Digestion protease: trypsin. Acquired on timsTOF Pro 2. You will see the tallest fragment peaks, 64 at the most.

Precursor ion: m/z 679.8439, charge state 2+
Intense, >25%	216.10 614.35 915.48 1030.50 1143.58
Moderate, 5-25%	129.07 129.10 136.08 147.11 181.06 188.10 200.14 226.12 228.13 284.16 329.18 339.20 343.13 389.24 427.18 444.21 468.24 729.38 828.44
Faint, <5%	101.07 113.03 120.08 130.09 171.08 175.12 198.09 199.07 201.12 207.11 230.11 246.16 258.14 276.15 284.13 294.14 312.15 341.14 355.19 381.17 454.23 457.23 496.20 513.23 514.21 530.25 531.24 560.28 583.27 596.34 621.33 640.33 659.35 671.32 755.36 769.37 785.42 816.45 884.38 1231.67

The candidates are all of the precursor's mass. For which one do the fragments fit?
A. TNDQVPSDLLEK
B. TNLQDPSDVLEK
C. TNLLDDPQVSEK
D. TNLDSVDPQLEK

TNLDSVDPQLEK, choice D. b and y ions matched to peaks: 5 for A, 7 for B, 7 for C and 13 for D.

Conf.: 99%
Assigned peaks: {"imm Q": 101.07, "y1-18": 129.10, "y1-17": 130.09, "y1": 147.11, "a2": 188.10, "b2-18": 198.09, "b2-17": 199.07, "int(NL-28)": 200.14, "b2": 216.10, "int(PQ)": 226.12, "int(NL)": 228.13, "y2-18": 258.14, "y2": 276.15, "b3-17": 312.15, "b3": 329.18, "int(PQL)": 339.20, "int(DPQ)": 341.14, "y3": 389.24, "b4-17": 427.18, "b4": 444.21, "int(DPQL)": 454.23, "int(PQLE)": 468.24, "b5-18": 513.23, "b5-17": 514.21, "b5": 531.24, "y5-18": 596.34, "y5": 614.35, "prec-17(2+)": 671.32, "y6": 729.38, "y7": 828.44, "y8": 915.48, "y9": 1030.50, "y10": 1143.58}